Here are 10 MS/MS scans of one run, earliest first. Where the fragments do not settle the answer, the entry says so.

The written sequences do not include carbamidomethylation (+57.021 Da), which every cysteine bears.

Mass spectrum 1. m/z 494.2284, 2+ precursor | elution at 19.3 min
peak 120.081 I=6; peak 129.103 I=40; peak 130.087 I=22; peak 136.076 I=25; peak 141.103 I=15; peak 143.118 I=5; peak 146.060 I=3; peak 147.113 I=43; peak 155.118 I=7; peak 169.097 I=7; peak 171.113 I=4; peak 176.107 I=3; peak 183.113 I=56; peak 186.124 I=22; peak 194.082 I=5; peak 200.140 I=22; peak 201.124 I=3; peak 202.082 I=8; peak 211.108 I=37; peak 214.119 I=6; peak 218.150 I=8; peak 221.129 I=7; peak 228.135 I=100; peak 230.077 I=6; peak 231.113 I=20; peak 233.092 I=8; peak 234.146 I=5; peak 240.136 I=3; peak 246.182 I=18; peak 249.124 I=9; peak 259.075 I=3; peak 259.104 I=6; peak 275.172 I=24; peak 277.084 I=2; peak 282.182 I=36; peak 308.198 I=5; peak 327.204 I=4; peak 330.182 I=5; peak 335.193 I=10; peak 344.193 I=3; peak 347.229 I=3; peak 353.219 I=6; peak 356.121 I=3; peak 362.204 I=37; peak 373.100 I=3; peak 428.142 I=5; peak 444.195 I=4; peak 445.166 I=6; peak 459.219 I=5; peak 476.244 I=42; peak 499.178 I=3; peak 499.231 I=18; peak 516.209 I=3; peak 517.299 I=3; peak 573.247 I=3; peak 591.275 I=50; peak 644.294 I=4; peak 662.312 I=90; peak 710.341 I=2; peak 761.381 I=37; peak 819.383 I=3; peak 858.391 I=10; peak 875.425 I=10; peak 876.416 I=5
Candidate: NYEM(+15.99)VTSK
Match probability: 0.90
Competing matches: none close
Calculated monoisotopic mass: 986.4379 Da
Error: +4.4 ppm
Backbone bonds with an ion: 4 of 7
Source protein: Methyl-accepting chemotaxis protein (HMPREF9195_00325, A0AA87NN47)
Assignments: 129.103 y1-H2O | 130.087 y1-NH3 | 136.076 imm(Y) | 147.113 y1 | 234.146 y2 | 335.193 y3 | 517.299 y5-CH4SO | 710.341 y6
Looks chimeric with: LNVADNSGAK, charge 2, m/z 494.76; its peaks: 218.150 y2 | 228.135 b2 | 275.172 y3 | 327.204 b3 | 362.204 y4 | 476.244 y5 | 591.275 y6 | 662.312 y7 | 761.381 y8 | 875.425 y9

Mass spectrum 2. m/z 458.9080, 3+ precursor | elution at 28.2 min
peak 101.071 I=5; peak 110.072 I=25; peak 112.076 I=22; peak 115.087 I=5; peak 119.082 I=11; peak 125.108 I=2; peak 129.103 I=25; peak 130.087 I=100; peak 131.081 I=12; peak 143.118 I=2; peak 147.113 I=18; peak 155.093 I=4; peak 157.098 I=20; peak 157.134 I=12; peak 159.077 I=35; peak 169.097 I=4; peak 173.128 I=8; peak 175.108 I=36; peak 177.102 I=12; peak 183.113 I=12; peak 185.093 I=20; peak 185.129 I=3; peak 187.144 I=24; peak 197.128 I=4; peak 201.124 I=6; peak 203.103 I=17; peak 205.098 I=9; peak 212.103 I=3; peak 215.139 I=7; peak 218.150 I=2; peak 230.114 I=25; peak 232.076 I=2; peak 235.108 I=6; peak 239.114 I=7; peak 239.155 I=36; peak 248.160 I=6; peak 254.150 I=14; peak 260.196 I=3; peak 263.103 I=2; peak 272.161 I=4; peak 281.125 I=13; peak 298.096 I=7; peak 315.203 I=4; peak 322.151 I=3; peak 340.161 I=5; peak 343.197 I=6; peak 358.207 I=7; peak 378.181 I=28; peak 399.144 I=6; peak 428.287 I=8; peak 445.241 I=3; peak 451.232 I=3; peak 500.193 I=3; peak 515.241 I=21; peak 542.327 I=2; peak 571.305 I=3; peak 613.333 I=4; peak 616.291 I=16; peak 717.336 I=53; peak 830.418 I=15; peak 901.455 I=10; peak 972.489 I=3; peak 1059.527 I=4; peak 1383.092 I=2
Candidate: TTLSAAITTHCAK
Match probability: 0.99
Competing matches: none close
Calculated monoisotopic mass: 1373.6973 Da
Error: +3.5 ppm
Backbone bonds with an ion: 11 of 12
Source protein: Elongation factor Tu (tuf, A0AA87NW34)
Assignments: 110.072 imm(H) | 129.103 y1-H2O | 130.087 y1-NH3 | 131.081 internal SA-CO | 147.113 y1 | 157.134 internal AI-CO | 159.077 internal SA | 175.108 a2 | 185.093 b2-H2O | 185.129 internal AI | 187.144 internal TL-CO | 197.128 internal TL-H2O | 201.124 y2-NH3 | 203.103 b2 | 212.103 internal SAA-H2O | 215.139 internal TL | 218.150 y2 | 230.114 internal SAA | 232.076 internal CA | 239.114 internal TH | 254.150 internal LSA-H2O | 272.161 internal LSA | 298.096 internal HC | 322.151 internal TTH-H2O | 340.161 internal TTH | 343.197 internal LSAA | 378.181 y3 | 399.144 internal THC | 451.232 y8^2+ | 500.193 internal TTHC | 515.241 y4 | 616.291 y5 | 717.336 y6 | 830.418 y7 | 901.455 y8 | 972.489 y9 | 1059.527 y10

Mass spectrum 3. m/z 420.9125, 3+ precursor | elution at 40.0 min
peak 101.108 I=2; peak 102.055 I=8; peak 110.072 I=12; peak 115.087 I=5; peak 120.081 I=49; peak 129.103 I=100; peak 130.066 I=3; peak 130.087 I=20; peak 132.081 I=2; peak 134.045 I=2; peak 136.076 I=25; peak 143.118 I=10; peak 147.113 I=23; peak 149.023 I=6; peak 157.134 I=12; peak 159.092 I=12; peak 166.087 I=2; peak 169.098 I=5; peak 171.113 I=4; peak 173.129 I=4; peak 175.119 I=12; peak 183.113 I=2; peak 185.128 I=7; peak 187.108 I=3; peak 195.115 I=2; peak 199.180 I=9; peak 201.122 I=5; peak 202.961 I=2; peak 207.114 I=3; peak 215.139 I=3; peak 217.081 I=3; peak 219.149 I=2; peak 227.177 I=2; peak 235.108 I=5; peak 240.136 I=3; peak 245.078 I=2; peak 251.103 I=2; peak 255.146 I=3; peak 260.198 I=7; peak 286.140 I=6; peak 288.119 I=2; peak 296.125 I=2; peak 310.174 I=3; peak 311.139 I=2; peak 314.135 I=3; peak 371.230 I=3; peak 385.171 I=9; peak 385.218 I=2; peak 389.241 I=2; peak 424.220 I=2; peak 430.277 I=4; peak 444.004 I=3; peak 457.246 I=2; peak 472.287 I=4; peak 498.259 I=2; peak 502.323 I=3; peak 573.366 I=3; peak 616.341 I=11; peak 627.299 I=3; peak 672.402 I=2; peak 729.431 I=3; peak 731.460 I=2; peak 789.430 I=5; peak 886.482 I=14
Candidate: VFKPSEALEIK
Match probability: 0.99
Competing matches: none close
Calculated monoisotopic mass: 1259.7125 Da
Error: +2.5 ppm
Backbone bonds with an ion: 7 of 10
Source protein: Phosphoenolpyruvate-protein phosphotransferase (HMPREF9195_00301, A0AA87NU77)
Assignments: 101.108 imm(K) | 102.055 imm(E) | 120.081 imm(F) | 129.103 y1-H2O | 130.087 y1-NH3 | 147.113 y1 | 219.149 a2 | 260.198 y2 | 288.119 internal SEA | 296.125 internal PSE-H2O | 314.135 internal PSE | 371.230 y3-H2O | 385.171 internal PSEA | 389.241 y3 | 472.287 b4 | 498.259 internal PSEAL | 502.323 y4 | 573.366 y5 | 627.299 internal PSEALE | 789.430 y7 | 886.482 y8

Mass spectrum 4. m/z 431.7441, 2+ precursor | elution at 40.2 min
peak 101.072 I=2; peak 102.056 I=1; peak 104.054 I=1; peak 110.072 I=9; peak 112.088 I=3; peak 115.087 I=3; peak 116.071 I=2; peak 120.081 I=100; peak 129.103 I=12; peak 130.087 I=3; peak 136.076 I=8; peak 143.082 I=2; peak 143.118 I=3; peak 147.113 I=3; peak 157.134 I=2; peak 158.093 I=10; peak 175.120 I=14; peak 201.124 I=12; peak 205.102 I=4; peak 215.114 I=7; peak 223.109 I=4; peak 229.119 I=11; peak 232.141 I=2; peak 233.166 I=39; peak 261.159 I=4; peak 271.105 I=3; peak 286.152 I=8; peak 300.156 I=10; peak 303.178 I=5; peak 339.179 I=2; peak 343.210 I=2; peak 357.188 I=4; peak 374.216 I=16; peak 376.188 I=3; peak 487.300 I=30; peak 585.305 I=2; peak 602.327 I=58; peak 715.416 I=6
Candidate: FIDIAAGR
Match probability: 0.99
Competing matches: none close
Calculated monoisotopic mass: 861.4709 Da
Error: +3.2 ppm
Backbone bonds with an ion: 7 of 7
Source protein: Adenine deaminase (ade, A0AA87TF08)
Assignments: 112.088 imm(R-NH3) | 115.087 internal AA-CO | 120.081 imm(F) | 143.082 internal AA | 158.093 y1-NH3 | 175.120 y1 | 201.124 internal ID-CO | 215.114 y2-NH3 | 229.119 internal ID | 232.141 y2 | 233.166 a2 | 261.159 b2 | 286.152 y3-NH3 | 300.156 internal DIA | 303.178 y3 | 357.188 y4-NH3 | 374.216 y4 | 376.188 b3 | 487.300 y5 | 585.305 y6-NH3 | 602.327 y6 | 715.416 y7

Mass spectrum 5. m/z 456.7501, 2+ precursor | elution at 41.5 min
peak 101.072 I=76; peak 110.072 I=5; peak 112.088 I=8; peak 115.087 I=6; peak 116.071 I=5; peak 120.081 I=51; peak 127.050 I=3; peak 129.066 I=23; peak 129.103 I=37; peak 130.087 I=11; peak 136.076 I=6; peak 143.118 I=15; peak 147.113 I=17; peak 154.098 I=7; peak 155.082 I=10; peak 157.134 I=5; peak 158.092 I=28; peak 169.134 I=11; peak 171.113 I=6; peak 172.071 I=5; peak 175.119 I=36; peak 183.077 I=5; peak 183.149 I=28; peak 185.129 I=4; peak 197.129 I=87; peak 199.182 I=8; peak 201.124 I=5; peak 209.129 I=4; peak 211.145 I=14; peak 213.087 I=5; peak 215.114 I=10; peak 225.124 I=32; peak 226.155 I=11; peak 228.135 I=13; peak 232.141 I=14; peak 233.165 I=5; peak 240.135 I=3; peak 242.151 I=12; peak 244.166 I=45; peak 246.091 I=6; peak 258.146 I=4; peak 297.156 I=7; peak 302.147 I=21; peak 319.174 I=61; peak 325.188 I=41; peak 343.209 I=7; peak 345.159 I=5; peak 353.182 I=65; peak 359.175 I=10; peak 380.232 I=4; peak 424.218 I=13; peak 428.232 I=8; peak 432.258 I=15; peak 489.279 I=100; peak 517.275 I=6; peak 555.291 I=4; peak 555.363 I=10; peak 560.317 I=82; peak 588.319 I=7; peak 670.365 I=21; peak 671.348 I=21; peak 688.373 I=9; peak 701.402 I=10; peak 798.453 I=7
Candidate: (-17.03)-QIQAGLSGR
Match probability: 0.99
Competing matches: none close
Calculated monoisotopic mass: 911.4825 Da
Error: +3.5 ppm
Backbone bonds with an ion: 7 of 8
Source protein: CobW C-terminal domain-containing protein (HMPREF9195_02029, A0AA87TE72)
Assignments: 101.072 imm(Q) | 112.088 imm(R-NH3) | 129.066 internal AG | 143.118 internal GL-CO | 158.092 y1-NH3 | 171.113 internal GL | 175.119 y1 | 197.129 a2 | 201.124 internal LS | 215.114 y2-NH3 | 225.124 b2 | 232.141 y2 | 240.135 internal GLS-H2O | 242.151 internal IQ | 258.146 internal GLS | 302.147 y3-NH3 | 319.174 y3 | 325.188 a3 | 353.182 b3 | 424.218 b4 | 432.258 y4 | 489.279 y5 | 560.317 y6 | 670.365 y7-H2O | 671.348 y7-NH3 | 688.373 y7

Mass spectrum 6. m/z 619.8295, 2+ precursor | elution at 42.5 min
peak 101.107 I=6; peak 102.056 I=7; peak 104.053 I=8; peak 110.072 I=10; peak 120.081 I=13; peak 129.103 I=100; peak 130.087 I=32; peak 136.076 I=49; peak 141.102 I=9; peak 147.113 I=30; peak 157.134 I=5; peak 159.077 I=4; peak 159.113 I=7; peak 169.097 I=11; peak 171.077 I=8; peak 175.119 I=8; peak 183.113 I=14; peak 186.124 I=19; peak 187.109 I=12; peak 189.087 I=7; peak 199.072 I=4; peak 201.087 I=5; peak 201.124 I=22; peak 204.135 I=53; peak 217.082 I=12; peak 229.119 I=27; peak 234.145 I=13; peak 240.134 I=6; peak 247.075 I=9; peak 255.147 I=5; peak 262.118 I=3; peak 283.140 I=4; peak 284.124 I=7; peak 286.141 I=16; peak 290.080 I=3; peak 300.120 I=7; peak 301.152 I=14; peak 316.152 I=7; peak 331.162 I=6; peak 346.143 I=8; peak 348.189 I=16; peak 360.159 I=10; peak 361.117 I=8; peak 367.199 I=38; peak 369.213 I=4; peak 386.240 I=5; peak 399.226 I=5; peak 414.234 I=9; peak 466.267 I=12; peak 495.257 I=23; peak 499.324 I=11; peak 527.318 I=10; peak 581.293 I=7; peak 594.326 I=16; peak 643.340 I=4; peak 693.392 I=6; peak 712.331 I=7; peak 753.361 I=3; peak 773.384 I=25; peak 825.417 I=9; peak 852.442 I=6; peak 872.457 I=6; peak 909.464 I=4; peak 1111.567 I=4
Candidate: KGDLIMDVYGK
Match probability: 0.99
Competing matches: none close
Calculated monoisotopic mass: 1237.6377 Da
Error: +5.5 ppm
Backbone bonds with an ion: 9 of 10
Source protein: thymidine phosphorylase (HMPREF9195_00542, A0AA87TFQ6)
Assignments: 101.107 a1 | 104.053 imm(M) | 129.103 y1-H2O | 130.087 y1-NH3 | 136.076 imm(Y) | 147.113 y1 | 169.097 b2-NH3 | 186.124 b2 | 187.109 y2-NH3 | 201.124 internal DL-CO | 204.135 y2 | 229.119 internal DL | 247.075 internal MD | 283.140 b3-H2O | 284.124 b3-NH3 | 286.141 internal GDL | 301.152 b3 | 346.143 internal MDV | 360.159 internal IMD | 367.199 y3 | 386.240 a4 | 399.226 internal GDLI | 414.234 b4 | 466.267 y4 | 499.324 a5 | 527.318 b5 | 581.293 y5 | 712.331 y6 | 773.384 b7 | 825.417 y7 | 872.457 b8

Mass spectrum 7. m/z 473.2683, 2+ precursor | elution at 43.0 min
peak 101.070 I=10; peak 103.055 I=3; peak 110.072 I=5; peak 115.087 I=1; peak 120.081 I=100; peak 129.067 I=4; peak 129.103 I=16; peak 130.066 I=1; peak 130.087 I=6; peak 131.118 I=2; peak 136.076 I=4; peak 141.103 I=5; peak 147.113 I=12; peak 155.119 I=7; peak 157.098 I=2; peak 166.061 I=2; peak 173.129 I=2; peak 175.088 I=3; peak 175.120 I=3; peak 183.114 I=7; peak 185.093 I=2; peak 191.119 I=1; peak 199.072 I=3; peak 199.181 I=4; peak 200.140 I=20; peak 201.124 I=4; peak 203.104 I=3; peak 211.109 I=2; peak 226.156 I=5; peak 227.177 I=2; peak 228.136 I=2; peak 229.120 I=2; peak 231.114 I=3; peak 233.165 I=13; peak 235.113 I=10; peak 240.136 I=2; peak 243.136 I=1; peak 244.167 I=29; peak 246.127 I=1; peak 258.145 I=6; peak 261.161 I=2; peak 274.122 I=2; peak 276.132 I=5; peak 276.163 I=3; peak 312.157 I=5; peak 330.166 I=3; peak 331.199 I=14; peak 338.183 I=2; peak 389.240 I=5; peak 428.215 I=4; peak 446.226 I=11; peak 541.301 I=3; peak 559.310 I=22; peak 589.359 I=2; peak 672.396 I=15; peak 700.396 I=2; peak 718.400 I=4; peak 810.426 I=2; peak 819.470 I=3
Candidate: NIESLIEK
Match probability: 0.90
Competing matches: none close
Calculated monoisotopic mass: 944.5179 Da
Error: +4.4 ppm
Backbone bonds with an ion: 4 of 7
Source protein: Phosphomannomutase/phosphoglucomutase (HMPREF9195_00748, A0AA87TFE5)
Assignments: 129.103 y1-H2O | 130.087 y1-NH3 | 147.113 y1 | 200.140 a2 | 211.109 b2-NH3 | 228.136 b2 | 258.145 y2-H2O | 389.240 y3 | 589.359 y5 | 700.396 y6-H2O | 718.400 y6
Looks chimeric with: GAFLIDSPK, charge 2, m/z 474.27; its peaks: 129.067 b2 | 244.167 y2 | 331.199 y3 | 446.226 y4 | 559.310 y5 | 672.396 y6

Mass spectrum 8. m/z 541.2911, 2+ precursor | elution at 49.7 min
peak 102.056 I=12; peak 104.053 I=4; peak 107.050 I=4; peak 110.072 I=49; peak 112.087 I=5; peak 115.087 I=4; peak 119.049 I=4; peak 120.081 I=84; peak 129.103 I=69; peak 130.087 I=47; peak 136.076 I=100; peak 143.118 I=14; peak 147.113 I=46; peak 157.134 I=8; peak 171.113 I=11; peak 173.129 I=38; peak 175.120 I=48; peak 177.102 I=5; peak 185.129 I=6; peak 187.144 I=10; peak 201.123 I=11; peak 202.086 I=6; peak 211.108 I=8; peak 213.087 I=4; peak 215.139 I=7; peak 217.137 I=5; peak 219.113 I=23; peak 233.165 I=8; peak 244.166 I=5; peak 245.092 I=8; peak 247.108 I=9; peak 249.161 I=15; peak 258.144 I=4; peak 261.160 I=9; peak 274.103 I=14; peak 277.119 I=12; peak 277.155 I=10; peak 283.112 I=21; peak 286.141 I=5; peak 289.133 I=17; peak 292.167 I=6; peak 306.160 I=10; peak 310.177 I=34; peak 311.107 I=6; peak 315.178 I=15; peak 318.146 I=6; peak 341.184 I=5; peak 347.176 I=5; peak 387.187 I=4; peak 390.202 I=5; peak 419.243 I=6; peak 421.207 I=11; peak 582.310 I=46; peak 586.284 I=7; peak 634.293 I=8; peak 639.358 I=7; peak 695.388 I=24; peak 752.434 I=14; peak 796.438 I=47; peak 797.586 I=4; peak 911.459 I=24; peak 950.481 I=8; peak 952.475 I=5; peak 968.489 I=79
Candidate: IGDTLYIMR
Match probability: 0.99
Competing matches: none close
Calculated monoisotopic mass: 1080.5638 Da
Error: +3.6 ppm
Backbone bonds with an ion: 8 of 8
Source protein: PQQ-binding-like beta-propeller repeat protein (HMPREF9195_00316, A0AA87NU98)
Assignments: 104.053 imm(M) | 112.087 imm(R-NH3) | 136.076 imm(Y) | 143.118 a2 | 171.113 b2 | 175.120 y1 | 258.144 a3 | 274.103 internal GDT | 286.141 b3 | 289.133 y2-NH3 | 306.160 y2 | 387.187 b4 | 419.243 y3 | 582.310 y4 | 695.388 y5 | 796.438 y6 | 911.459 y7 | 950.481 y8-H2O | 968.489 y8

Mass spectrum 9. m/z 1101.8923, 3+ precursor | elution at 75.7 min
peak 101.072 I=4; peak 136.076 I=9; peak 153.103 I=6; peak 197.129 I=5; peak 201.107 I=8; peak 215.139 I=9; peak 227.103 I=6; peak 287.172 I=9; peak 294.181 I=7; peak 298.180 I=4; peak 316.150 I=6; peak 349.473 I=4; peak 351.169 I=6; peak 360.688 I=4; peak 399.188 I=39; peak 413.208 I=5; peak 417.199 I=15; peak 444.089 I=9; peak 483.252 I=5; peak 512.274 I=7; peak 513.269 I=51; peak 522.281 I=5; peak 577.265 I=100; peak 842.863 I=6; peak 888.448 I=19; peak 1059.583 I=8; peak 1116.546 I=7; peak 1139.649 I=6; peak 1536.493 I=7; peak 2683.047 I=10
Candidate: SDITITDPLSQGILAQAQYATPMPTIPEM(+15.99)GK
Match probability: 0.60
Competing matches: none close
Assignments: 101.072 imm(Q) | 136.076 imm(Y) | 197.129 internal IT-H2O | 215.139 internal IT | 227.103 internal PE | 287.172 y3-CH4SO | 316.150 b3 | 351.169 y3 | 399.188 b4-H2O | 417.199 b4 | 512.274 b5-H2O | 513.269 y5-CH4SO | 577.265 y5 | 888.448 y8 | 1116.546 y10

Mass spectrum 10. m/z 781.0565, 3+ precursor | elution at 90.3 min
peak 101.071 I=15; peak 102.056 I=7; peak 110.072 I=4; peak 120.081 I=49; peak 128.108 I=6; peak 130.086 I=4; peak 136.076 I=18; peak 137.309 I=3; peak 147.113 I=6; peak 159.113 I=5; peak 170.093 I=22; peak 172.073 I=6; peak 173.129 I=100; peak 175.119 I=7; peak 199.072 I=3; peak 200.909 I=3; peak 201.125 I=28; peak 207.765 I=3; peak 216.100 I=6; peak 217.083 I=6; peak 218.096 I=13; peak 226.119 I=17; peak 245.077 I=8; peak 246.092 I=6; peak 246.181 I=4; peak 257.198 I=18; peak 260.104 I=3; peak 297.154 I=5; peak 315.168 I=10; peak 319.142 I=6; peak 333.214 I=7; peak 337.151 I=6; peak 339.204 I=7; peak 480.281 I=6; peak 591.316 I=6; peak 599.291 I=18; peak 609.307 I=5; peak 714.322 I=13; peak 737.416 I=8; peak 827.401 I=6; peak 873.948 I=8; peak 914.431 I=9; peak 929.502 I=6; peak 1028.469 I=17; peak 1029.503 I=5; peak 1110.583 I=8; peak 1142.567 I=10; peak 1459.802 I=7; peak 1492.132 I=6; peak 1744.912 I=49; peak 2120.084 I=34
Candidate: NGFEPQLIETALNSLDFYNR
Match probability: 0.90
Competing matches: none close
Calculated monoisotopic mass: 2340.1386 Da
Error: +3.9 ppm
Backbone bonds with an ion: 8 of 19
Source protein: Peptidase M16C associated domain-containing protein (HMPREF9195_02076, A0AA87TE74)
Assignments: 101.071 imm(Q) | 102.056 imm(E) | 120.081 imm(F) | 136.076 imm(Y) | 172.073 b2 | 175.119 y1 | 319.142 b3 | 339.204 internal PQL | 599.291 y4 | 714.322 y5 | 827.401 y6 | 914.431 y7 | 1028.469 y8
Looks chimeric with: TVNMDEESVDFISQASHALEAIKEFSVK, charge 4, m/z 781.89; its peaks: 147.113 y1 | 201.125 b2 | 246.181 y2 | 315.168 b3 | 333.214 y3 | 480.281 y4 | 737.416 y6 | 1744.912 y16

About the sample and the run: Conditions of this sample: material: cell pellet. Protease: trypsin. Spectra were acquired on Q Exactive.